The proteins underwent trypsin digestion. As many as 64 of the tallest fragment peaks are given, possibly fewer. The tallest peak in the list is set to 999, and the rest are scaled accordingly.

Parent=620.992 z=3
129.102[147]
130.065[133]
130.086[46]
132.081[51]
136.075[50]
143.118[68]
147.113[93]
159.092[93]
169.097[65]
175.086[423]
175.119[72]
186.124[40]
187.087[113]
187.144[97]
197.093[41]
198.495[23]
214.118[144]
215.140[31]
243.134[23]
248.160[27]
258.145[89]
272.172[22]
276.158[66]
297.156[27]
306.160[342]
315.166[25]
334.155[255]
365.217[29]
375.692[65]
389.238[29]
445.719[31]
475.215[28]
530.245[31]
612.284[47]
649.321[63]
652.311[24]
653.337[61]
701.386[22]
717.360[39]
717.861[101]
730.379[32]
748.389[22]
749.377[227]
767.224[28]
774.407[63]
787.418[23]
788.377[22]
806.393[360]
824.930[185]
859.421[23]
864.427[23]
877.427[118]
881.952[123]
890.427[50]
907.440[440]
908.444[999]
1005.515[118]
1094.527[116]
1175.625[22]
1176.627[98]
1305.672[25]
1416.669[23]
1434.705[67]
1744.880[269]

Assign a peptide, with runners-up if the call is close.
1. VNTIEEGIKEVMEIEK (prob. 99%)

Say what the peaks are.
1744.880 = y15-NH3; 129.102 = y1-H2O; 214.118 = b2; 1005.515 = y8; 877.427 = y7; 147.113 = y1; 258.145 = y2-H2O; 276.158 = y2; 649.321 = y5; 130.086 = y1-NH3; 197.093 = b2-NH3; 186.124 = a2; 717.360 = y12 2+; 730.379 = y6-H2O; 389.238 = y3; 297.156 = b3-H2O; 315.166 = b3; 859.421 = y7-H2O; 748.389 = y6; 1175.625 = y10

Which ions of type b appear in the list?
b2 and b3.

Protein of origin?
Dihydrodipicolinate synthase (SMACR_06596, A0A8S8ZZ58), residues 310 to 325.

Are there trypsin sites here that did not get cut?
The peptide has 1, after K9.

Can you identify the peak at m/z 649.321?
The signal at m/z 649.321 corresponds to y5, namely the last 5 residues (MEIEK), charge 1+.